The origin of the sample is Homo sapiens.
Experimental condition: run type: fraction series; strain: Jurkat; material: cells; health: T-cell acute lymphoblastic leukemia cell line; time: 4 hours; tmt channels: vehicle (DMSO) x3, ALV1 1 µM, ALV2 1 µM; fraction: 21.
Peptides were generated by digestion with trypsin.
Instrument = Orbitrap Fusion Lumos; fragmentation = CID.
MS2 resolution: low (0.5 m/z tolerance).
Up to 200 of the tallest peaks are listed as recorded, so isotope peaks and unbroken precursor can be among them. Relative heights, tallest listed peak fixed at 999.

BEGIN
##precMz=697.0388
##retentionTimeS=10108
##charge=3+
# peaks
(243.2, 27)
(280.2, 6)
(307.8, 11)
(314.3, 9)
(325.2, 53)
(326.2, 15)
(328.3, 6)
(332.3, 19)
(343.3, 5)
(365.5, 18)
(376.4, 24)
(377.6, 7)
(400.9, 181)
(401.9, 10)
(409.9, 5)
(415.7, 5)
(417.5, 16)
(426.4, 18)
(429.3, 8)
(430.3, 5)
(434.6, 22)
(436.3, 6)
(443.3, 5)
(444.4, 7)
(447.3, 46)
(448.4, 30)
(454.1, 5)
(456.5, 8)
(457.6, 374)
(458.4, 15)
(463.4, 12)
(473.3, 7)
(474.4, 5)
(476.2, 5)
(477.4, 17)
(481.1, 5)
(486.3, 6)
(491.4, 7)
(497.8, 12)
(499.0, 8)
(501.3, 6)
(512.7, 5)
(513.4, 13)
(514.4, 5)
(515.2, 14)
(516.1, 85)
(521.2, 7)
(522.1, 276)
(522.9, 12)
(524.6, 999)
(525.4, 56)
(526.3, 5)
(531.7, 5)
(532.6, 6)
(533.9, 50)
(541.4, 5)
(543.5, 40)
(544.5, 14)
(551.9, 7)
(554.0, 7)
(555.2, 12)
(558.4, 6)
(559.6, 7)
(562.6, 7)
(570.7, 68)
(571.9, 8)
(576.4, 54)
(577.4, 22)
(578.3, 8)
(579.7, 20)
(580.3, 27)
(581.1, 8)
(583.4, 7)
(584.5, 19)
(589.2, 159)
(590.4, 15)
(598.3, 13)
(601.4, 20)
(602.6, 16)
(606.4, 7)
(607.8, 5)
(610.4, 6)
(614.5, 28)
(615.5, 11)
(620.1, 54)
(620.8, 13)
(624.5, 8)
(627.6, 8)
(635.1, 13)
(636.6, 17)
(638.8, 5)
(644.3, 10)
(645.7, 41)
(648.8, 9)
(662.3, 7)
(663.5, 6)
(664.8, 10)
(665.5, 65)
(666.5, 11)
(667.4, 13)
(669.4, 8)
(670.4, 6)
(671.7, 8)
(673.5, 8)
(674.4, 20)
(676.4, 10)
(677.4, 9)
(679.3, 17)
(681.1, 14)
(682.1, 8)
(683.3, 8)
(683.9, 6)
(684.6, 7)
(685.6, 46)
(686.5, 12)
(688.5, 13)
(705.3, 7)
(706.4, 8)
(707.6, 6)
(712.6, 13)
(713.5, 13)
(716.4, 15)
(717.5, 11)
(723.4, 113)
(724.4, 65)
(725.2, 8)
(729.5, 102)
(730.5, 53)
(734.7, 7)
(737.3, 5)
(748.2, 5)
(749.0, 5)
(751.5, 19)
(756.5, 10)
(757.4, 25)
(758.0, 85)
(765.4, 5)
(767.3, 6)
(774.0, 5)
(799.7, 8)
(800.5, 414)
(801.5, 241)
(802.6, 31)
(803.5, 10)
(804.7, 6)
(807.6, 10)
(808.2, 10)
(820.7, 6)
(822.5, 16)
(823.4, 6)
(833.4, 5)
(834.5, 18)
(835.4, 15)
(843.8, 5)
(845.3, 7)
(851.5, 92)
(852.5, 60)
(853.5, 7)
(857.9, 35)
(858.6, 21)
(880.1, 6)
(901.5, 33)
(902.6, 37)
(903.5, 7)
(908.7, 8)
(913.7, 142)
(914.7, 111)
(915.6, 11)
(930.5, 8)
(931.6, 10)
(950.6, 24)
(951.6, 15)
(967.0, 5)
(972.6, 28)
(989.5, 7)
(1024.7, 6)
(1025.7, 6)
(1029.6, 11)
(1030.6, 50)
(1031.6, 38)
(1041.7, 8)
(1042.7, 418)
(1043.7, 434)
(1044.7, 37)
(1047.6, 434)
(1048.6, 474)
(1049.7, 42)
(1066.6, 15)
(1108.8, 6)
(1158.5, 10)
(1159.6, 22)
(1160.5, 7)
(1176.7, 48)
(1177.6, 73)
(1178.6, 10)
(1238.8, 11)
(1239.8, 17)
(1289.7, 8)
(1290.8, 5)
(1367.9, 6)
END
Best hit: (+229.16)-FHTIYRQ(+0.98)LHSLC(+57.02)QR
Reliability: about even, 45%
Other contenders: (+229.16)-FHTIYR(+0.98)QLHSLC(+57.02)QR [less likely, 35%]
Peaks accounted for, taking the likeliest candidate:
  576.4 y4
  800.5 y6
  400.9 y6²⁺
  913.7 y7
  457.6 y7²⁺
  1042.7 y8
  522.1 y8²⁺
  1047.6 b6
  524.6 b6²⁺
  1176.7 b7
  589.2 b7²⁺
  577.4 y4 M+1
  801.5 y6 M+1